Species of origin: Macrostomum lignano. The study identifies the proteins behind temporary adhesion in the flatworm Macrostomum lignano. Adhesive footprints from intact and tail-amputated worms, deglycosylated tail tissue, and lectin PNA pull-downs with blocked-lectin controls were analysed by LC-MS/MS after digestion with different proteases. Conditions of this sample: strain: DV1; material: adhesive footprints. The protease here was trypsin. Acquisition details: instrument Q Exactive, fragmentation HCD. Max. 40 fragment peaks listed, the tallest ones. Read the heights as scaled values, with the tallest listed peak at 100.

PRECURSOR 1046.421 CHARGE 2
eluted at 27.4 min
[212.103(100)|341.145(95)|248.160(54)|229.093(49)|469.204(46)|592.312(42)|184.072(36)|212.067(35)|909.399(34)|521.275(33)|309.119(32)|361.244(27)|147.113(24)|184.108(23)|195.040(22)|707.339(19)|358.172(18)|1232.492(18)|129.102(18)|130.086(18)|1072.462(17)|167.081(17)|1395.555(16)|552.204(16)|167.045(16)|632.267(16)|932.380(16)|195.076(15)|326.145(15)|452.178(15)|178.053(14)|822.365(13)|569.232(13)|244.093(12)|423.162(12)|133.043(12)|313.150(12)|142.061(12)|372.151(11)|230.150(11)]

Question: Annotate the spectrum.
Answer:
* 147.113 = y(1) +K
* 248.160 = y(2) +T
* 361.244 = y(3) +L
* 521.275 = y(4) +C[+57.0215]
* 592.312 = y(5) +A
* 707.339 = y(6) +D
* 822.365 = y(7) +D
* 909.399 = y(8) +S
* 1072.462 = y(9) +Y
* 1232.492 = y(10) +C[+57.0215]
* 1395.555 = y(11) +Y
* 932.380 = y(15)^2
* 229.093 = b(2) +NN
* 326.145 = b(3) +P
* 569.232 = b(5) +NE
* 129.102 = y(1)-H2O
* 130.086 = y(1)-NH3
* 230.150 = y(2)-H2O
* 212.067 = b(2)-NH3
* 309.119 = b(3)-NH3
* 423.162 = b(4)-NH3
* 552.204 = b(5)-NH3
* 184.108 = internal NP-CO
* 212.103 = internal NP
* 244.093 = internal NE
* 341.145 = internal PNE
* 372.151 = internal NEQ
* 469.204 = internal PNEQ
* 632.267 = internal PNEQY
* 133.043 = Imm-C(cam)

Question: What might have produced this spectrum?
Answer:
#1 NNPNEQYC[+57.0215]YSDDAC[+57.0215]LTK (0.99)

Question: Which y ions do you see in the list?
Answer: y1, y2, y3, y4, y5, y6, y7, y8, y9, y10, y11 and y15.

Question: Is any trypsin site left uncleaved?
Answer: None present.

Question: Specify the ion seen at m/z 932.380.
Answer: m/z 932.380 corresponds to y(15)^2, i.e. the last 15 residues (PNEQYCYSDDACLTK), charge 2+.